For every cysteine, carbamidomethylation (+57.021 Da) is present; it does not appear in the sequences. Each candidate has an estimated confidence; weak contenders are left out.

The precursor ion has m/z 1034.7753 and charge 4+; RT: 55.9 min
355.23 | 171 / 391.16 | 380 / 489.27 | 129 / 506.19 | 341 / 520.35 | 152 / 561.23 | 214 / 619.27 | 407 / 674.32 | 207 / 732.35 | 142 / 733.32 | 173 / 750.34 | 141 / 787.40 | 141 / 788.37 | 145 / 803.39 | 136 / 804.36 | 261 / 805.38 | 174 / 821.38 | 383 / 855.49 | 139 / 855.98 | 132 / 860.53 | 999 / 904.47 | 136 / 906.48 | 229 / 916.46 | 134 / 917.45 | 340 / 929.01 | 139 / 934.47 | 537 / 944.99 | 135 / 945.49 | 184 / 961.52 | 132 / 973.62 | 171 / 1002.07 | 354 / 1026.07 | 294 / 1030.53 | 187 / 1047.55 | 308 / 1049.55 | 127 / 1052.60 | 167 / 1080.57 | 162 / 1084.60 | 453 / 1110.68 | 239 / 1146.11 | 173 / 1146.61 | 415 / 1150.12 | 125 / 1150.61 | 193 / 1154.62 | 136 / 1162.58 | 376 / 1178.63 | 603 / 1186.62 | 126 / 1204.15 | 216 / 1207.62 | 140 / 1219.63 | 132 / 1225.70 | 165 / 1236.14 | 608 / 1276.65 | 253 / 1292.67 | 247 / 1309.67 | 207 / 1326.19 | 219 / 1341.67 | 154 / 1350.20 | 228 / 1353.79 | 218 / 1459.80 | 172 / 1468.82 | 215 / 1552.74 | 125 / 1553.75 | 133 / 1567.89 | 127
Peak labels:
mz,ion
520.35,y4
860.53,y8
973.62,y9 +L
1110.68,y10 +H
1225.70,y11 +D
1353.79,y12 +K
1468.82,y13 +D
1567.89,y14 +V
855.49,y16 2+ +AA
929.01,y17 2+ +M(ox)
1084.60,y20 2+ +TPL
1150.12,y21 2+ +M
1178.63,y22 2+ +G
1236.14,y23 2+ +D
1292.67,y24 2+ +L
1350.20,y25 2+ +D
1030.53,y28 3+ +DFQ
489.27,b4
750.34,b6 +NM(ox)
821.38,b7 +A
934.47,b8 +I
1047.55,b9 +I
1162.58,b10 +D
1309.67,b11 +F
1552.74,b13 +QD
1052.60,y20-CH4SO 2+
1204.15,y23-CH4SO 2+
1341.67,y25-NH3 2+
732.35,b6-H2O
733.32,b6-NH3
803.39,b7-H2O
804.36,b7-NH3
916.46,b8-H2O
917.45,b8-NH3
906.48,a8
391.16,internal DFQ
506.19,internal DFQD
1553.75,b13 iso1
Proposed sequence: FLLDNM(ox)AIIDFQDLDGMTPLM(ox)AAVDKDHLPTAAFLLK
Confidence in the match: 0.95
Modifications: oxidation on M6 and oxidation on M21
Molecular formula: C187H295N43O56S3
Calculated mass: 4135.0720 Da
Explained intensity: 66%
Bonds covered: 23 of 36
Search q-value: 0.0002
Protein: Uncharacterized protein (pdam_00013787, A0A3M6UFL9)
Protein positions: 55-91

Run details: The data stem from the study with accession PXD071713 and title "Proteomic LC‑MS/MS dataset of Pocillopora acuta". The biological source of the sample is Pocillopora acuta. Recorded for this sample: material: whole larvae (pool of 10); time: stage 4 settler. Cleavage enzyme: trypsin. Fragment spectra were generated by HCD and measured on Q Exactive HF.